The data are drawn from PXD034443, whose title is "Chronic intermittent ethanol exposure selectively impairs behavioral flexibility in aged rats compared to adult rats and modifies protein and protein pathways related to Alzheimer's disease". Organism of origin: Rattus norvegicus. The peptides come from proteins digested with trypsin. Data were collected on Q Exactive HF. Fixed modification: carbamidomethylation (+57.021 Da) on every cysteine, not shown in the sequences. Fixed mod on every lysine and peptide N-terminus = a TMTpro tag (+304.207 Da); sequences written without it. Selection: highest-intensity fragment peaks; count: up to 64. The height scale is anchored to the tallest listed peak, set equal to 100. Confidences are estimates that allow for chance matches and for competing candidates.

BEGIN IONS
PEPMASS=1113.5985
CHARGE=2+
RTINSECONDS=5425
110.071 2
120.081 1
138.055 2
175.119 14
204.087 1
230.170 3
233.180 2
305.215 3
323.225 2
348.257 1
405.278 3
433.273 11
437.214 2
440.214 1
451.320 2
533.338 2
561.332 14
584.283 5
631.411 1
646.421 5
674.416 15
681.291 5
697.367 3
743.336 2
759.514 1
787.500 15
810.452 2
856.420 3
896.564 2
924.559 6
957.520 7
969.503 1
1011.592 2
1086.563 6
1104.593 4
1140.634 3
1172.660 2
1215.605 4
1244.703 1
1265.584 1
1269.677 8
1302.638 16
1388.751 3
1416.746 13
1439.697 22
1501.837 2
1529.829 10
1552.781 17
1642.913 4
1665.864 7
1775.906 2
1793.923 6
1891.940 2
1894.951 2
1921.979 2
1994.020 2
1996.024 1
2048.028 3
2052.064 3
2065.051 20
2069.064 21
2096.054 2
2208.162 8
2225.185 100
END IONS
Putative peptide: QQILHSEEFLIFFDR, secure
Mods: only the fixed ones; Formula: C98[13C]7H157N23[15N]2O28; Share of listed intensity explained: 56%; Neutral mass: 2225.182 Da
Fragment assignments:
  1439.697 y11
  1552.781 y12
  1302.638 y10
  674.416 b3
  787.500 b4
  561.332 b2
  175.119 y1
  1416.746 b9
  433.273 b1
  1529.829 b10
  1269.677 b8
  957.520 y7
  1665.864 y13
  1086.563 y8
  1793.923 y14
  924.559 b5
  584.283 y4
  646.421 a3
  1642.913 b11
  1104.593 prec-H2O 2+
  1215.605 y9
  1388.751 a9
  305.215 intact tag
  697.367 y5
  1140.634 b7
  405.278 a1
  2052.064 b14
  896.564 a5
  810.452 y6
  533.338 a2
  110.071 imm. H
  1011.592 b6
  1775.906 y14-H2O
  437.214 y3
  1501.837 a10
  120.081 imm. F